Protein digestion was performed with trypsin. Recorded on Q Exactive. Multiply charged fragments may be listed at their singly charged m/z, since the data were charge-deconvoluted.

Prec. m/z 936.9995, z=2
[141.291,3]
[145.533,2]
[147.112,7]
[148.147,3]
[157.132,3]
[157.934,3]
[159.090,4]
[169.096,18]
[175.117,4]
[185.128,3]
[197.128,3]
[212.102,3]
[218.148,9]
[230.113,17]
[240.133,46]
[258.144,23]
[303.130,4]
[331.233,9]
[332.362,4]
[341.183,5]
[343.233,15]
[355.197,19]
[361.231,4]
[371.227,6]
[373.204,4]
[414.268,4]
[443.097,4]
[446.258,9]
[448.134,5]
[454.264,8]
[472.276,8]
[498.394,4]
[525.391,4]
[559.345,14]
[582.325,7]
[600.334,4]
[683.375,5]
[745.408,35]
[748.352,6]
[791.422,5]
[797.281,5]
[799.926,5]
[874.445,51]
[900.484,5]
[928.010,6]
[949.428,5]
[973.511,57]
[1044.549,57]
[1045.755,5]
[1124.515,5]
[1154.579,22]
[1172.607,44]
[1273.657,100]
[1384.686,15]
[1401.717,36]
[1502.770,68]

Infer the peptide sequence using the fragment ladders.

Neutral precursor mass: 1871.984 Da, from m/z 936.9995 at charge 2+.

y series from the C-terminal end, starting value H2O + H+ (19.018):
y1 147.112: +128.094 = K
y2 218.148: +71.036 = A
y3 331.233: +113.085 = L/I
y4 446.258: +115.025 = D
y5 559.345: +113.087 = L/I
y(n) 745.408: +186.063 = possibly W, or A + D, or E + G (order not shown)
y(n) 874.445: +129.037 = E
y(n) 973.511: +99.066 = V
y(n) 1044.549: +71.038 = A
y(n) 1172.607: +128.058 = Q
y(n) 1273.657: +101.050 = T
y(n) 1401.717: +128.060 = Q
y(n) 1502.770: +101.053 = T
Last y ion to MH+: 370.22 = a gap, left open

b ions: N-terminus first, starting mass one proton (1.007):
b(n) 258.144: +257.137 = possibly E + K, or R + T (order not shown)
b(n) 371.227: +113.083 = L/I
b(n) 472.276: +101.049 = T
b(n) 600.334: +128.058 = Q
b(n) 900.484: +300.150 = a gap, left open

That gives <257.137>LTQTQAVE<186.063>LDLAK; these steps do not settle the rest. I and L are not distinguished.

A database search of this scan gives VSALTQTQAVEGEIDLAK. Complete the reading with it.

257.137: VSA, 257.138 by calculation
186.063: GE, 186.064 by calculation
Its calculated mass is 1871.984 Da, and the precursor gives 1871.984.

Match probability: 0.99
Assigned peaks:
147.112  y1
157.132  AL-28 internal
169.096  b2-18
185.128  AL internal
212.102  TQ-18 internal
218.148  y2
230.113  TQ internal
240.133  b3-18
258.144  b3
331.233  y3
343.233  a4
371.227  b4
373.204  SALT internal
446.258  y4
454.264  b5-18
472.276  b5
559.345  y5
582.325  b6-18
600.334  b6
683.375  b7-18
745.408  y7
799.926  y15-17^2
874.445  y8
900.484  b9
973.511  y9
1044.549  y10
1172.607  y11
1273.657  y12
1384.686  y13-17
1401.717  y13
1502.770  y14